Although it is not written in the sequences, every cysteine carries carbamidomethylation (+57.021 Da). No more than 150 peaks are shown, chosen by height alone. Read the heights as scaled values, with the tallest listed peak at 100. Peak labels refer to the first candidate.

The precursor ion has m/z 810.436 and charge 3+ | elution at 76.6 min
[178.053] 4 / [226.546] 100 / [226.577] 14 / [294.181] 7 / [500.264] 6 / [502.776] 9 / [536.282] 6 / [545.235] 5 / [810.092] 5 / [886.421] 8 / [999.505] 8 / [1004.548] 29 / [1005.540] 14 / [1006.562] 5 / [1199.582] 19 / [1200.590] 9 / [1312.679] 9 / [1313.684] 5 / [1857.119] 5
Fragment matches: 294.181 = y2; 500.264 = b9^2; 502.776 = y8^2; 886.421 = b8; 999.505 = b9; 1004.548 = y8; 1199.582 = b11; 1200.590 = b11 isotope; 1312.679 = b12; 1313.684 = b12 isotope
Leading candidate: TVEEREAALAELLPLQKEDFK
Est. probability: 90%
Calculated mass: 2428.2850 Da
Residues the ladder does not order: T1-A8, A10-E11, P14-D19, F20-K21

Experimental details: organism=Fervidobacterium changbaicum. Comparative shotgun proteomics of the thermophilic bacterium Fervidobacterium changbaicum CBS-1 grown anaerobically on chicken feather or glucose as sole carbon source. Cellular proteome and exoproteome were analysed to find enzymes involved in feather keratin degradation. Recorded for this sample: strain: CBS-1; genome: CP026721. Proteins were subjected to digestion with trypsin. The measurements were made on Orbitrap Exploris 480.